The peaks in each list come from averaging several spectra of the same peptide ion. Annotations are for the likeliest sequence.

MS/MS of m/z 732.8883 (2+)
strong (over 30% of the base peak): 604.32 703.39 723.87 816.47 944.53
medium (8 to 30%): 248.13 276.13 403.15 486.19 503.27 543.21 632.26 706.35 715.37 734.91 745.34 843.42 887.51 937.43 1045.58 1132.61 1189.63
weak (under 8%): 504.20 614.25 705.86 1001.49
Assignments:
248.13 → a2
276.13 → b2
403.15 → b4-NH3
503.27 → y5
504.20 → b5-NH3
604.32 → y6
632.26 → b7-NH3
703.39 → y7
723.87 → precursor-H2O 2+
745.34 → b8-NH3
816.47 → y8
843.42 → b9-H2O
887.51 → y9
944.53 → y10
1001.49 → b11-H2O
1045.58 → y11
1132.61 → y12
1189.63 → y13
Peptide candidates:
1) QFGSTGALVTGVEAK - confident, 99%
Modified residues: none; Share of listed intensity explained: 85%; Backbone bonds with an ion: 9 of 14; Residues whose order the peaks leave open: Q1-F2, G11-K15

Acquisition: Organism of origin: Zea mays. The experiment used CID for fragmentation.